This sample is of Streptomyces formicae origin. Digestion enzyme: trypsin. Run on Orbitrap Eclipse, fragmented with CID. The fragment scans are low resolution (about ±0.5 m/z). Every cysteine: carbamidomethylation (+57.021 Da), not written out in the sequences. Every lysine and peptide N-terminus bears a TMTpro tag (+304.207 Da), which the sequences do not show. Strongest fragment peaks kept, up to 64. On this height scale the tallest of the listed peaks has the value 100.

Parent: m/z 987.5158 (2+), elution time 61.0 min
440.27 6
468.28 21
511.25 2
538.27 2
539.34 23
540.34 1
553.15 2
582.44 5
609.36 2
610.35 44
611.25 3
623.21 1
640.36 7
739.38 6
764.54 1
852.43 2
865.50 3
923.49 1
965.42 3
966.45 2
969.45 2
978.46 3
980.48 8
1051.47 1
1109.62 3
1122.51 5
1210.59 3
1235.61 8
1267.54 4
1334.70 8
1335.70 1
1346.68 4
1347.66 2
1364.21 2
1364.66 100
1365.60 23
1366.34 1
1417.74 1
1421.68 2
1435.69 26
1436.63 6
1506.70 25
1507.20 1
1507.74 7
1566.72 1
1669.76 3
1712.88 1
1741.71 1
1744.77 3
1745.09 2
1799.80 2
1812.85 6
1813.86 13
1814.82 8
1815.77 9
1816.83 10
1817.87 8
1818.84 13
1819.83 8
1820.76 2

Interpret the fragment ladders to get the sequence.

The neutral mass is 1973.017 Da for the 2+ precursor at m/z 987.5158.

y ions read from the C-terminal end; the starting point is water plus a proton (19.018):
y(n) 640.36: +621.34 = a gap of unknown composition
y(n) 739.38: +99.02 = V
y(n) 852.43: +113.05 = L/I
y(n) 980.48: +128.05 = a gap that may be Q, or A + G (this step gives no order)
y(n) 1109.62: +129.14 = E
y(n) 1210.59: +100.97 = T
y(n) 1267.54: +56.95 = G
y(n) 1364.66: +97.12 = P
y(n) 1435.69: +71.03 = A
y(n) 1506.70: +71.01 = A
MH+ - last y ion: 467.32 = Y with the terminal +304.21

b series, reading in from the N-terminus, initial value a proton (1.007):
b1 468.28: +467.27 = Y with the terminal +304.21
b2 539.34: +71.06 = A
b3 610.35: +71.01 = A
b(n) 865.50: +255.15 = a gap that may be R + V (this step gives no order)
b(n) 1051.47: +185.97 = a gap that may be W, or A + D, or E + G, or S + V (this step gives no order)
b(n) 1122.51: +71.04 = A
b(n) 1235.61: +113.10 = L/I
b(n) 1334.70: +99.09 = V
b(n) 1421.68: +86.98 = S
b(n) 1712.88: +291.20 = a gap that may be C(+57.02) + M, or Q + Y (this step gives no order)
From the last b ion to the whole peptide (MH+ - H2O): 243.13 = a gap that may be D + Q, or E + N, or G + W, or R + S (this step gives no order)

b 1051.47 plus y 980.48 differs from the neutral mass plus two protons by 56.92 = G

So far the sequence reads YAAPGTEGALVS(291.20 Da)(243.13 Da), with masses in place of the unread parts. Read L as L or I.

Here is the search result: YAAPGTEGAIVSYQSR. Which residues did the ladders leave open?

YQ accounts for the 291.20 gap (calc. 291.122).
SR accounts for the 243.13 gap (calc. 243.133).
Total: 1973.018 Da calculated, 1973.017 Da from the precursor.

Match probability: 99%
Ion assignments: 440.27 [a1], 468.28 [b1], 511.25 [a2], 539.34 [b2], 540.34 [b2 13C], 582.44 [a3], 610.35 [b3], 611.25 [b3 13C], 640.36 [y5], 739.38 [y6], 852.43 [y7], 865.50 [b6], 978.46 [parent-H2O(2+)], 980.48 [y9], 1051.47 [b8], 1109.62 [y10], 1122.51 [b9], 1210.59 [y11], 1235.61 [b10], 1267.54 [y12], 1334.70 [b11], 1335.70 [b11 13C], 1346.68 [y13-H2O], 1364.66 [y13], 1365.60 [y13 13C], 1421.68 [b12], 1435.69 [y14], 1436.63 [y14 13C], 1506.70 [y15], 1712.88 [b14]